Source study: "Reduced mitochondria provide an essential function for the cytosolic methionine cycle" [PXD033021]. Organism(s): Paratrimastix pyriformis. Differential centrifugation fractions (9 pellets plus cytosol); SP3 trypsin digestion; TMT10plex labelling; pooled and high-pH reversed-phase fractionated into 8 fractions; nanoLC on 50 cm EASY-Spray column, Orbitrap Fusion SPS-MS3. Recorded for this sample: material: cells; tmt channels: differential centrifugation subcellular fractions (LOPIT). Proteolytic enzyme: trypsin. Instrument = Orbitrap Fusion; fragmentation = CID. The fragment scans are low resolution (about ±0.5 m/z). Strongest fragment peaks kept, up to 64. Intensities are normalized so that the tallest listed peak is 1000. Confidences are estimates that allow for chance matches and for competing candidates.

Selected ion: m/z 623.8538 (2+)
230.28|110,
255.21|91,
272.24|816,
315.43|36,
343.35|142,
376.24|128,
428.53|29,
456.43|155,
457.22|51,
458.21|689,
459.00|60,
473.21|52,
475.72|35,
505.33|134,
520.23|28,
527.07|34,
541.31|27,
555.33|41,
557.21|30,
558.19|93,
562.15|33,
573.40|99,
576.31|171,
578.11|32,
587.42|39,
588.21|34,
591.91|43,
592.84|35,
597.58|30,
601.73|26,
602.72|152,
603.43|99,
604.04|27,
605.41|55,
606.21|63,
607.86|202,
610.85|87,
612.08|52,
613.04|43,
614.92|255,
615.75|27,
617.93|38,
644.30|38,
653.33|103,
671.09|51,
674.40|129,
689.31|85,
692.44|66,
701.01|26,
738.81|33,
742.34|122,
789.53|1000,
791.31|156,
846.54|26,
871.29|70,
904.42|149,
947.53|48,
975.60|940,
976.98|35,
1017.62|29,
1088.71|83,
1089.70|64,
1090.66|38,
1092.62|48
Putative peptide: (tmt)-LIFAN(deam)GEPR
P(correct): 99%
Modifications: a TMT 6/10/11-plex tag on the N-terminus and deamidation on N5 | Elemental formula: C54[13C]4H92N13[15N]O16 | Precursor mass error: +0.8 ppm | Share of listed intensity explained: 63% | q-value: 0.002 | Residues the ladder does not order: P8-R9
Peak labels:
230.28|110 (none),
255.21|91 (y2-NH3),
272.24|816 (y2),
315.43|36 (a1),
343.35|142 (b1),
376.24|128 (none),
428.53|29 (a2),
456.43|155 (b2),
457.22|51 (none),
458.21|689 (y4),
459.00|60 (none),
473.21|52 (none),
475.72|35 (none),
505.33|134 (none),
520.23|28 (none),
527.07|34 (none),
541.31|27 (none),
555.33|41 (y5-H2O),
557.21|30 (none),
558.19|93 (none),
562.15|33 (none),
573.40|99 (y5),
576.31|171 (none),
578.11|32 (none),
587.42|39 (none),
588.21|34 (none),
591.91|43 (none),
592.84|35 (none),
597.58|30 (none),
601.73|26 (none),
602.72|152 (none),
603.43|99 (b3),
604.04|27 (none),
605.41|55 (none),
606.21|63 (none),
607.86|202 (none),
610.85|87 (none),
612.08|52 (none),
613.04|43 (none),
614.92|255 (p-H2O++),
615.75|27 (none),
617.93|38 (none),
644.30|38 (y6),
653.33|103 (none),
671.09|51 (none),
674.40|129 (b4),
689.31|85 (none),
692.44|66 (none),
701.01|26 (none),
738.81|33 (none),
742.34|122 (none),
789.53|1000 (b5),
791.31|156 (y7),
846.54|26 (b6),
871.29|70 (none),
904.42|149 (y8),
947.53|48 (none),
975.60|940 (b7),
976.98|35 (none),
1017.62|29 (none),
1088.71|83 (none),
1089.70|64 (none),
1090.66|38 (none),
1092.62|48 (none)